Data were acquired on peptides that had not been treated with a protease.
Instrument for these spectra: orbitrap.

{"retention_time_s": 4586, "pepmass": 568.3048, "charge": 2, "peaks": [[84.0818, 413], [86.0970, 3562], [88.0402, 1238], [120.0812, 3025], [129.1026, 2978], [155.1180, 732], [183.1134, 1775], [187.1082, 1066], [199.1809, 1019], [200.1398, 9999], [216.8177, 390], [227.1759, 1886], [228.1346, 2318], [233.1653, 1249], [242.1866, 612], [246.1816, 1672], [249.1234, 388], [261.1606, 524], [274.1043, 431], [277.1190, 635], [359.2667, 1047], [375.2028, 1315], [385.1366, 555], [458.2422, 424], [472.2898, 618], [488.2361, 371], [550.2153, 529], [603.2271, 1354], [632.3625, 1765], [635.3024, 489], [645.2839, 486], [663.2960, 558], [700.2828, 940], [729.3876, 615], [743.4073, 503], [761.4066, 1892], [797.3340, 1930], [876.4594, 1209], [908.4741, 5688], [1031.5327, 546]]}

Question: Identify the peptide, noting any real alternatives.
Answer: NLFEGTDLKV [99%]

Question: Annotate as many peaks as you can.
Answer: 84.08 (imm K-17), 86.10 (imm L/I), 88.04 (imm D), 120.08 (imm F), 200.14 (a2), 228.13 (b2), 233.17 (internal-LF-28), 242.19 (internal-LK), 246.18 (y2), 249.12 (internal-FE-28), 261.16 (internal-LF), 274.10 (internal-GTD), 277.12 (internal-FE), 359.27 (y3), 375.20 (b3), 632.36 (y6), 645.28 (b6-17), 761.41 (y7), 908.47 (y8)

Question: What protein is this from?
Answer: Phospholipase A1 member A (PLA1A, Q53H76), residues 42 to 51.

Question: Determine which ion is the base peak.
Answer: The annotation at m/z 200.1398 is a2, which stands for the first 2 residues (NL), charge 1+, minus CO.

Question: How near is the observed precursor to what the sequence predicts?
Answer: m/z (calc) = 568.3033; error = +2.6 ppm.

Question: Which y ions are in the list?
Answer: y2, y3, y6, y7 and y8.